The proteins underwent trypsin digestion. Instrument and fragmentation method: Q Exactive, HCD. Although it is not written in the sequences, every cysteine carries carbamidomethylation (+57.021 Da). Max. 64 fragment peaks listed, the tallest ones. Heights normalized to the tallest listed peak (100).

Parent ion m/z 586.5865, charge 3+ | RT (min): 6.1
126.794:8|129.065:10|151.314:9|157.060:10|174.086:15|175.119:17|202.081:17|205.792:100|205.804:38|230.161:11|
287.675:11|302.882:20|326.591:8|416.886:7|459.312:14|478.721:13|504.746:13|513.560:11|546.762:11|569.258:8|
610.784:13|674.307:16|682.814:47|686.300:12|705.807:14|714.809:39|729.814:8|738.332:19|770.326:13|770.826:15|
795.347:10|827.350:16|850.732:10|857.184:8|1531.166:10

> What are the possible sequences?
1) NSQGSEM[Oxidation]FGDDDKRR - 99%

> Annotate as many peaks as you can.
y1 (175.12), y3 (459.31), y3 2+ (230.16), y4 2+ (287.68), y8 2+ (504.75), y11 2+ (686.30), y12 2+ (714.81), b2 (202.08), y9-H2O 2+ (569.26), y12-CH4SO 2+ (682.81), y12-H2O 2+ (705.81), y13-NH3 2+ (770.33), a2 (174.09), y13-NH3 2+ 13C (770.83)

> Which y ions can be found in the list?
y1, y3, y4, y8, y11 and y12.

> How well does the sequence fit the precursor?
Using the theoretical m/z of 586.5884, one obtains an error of -3.3 ppm.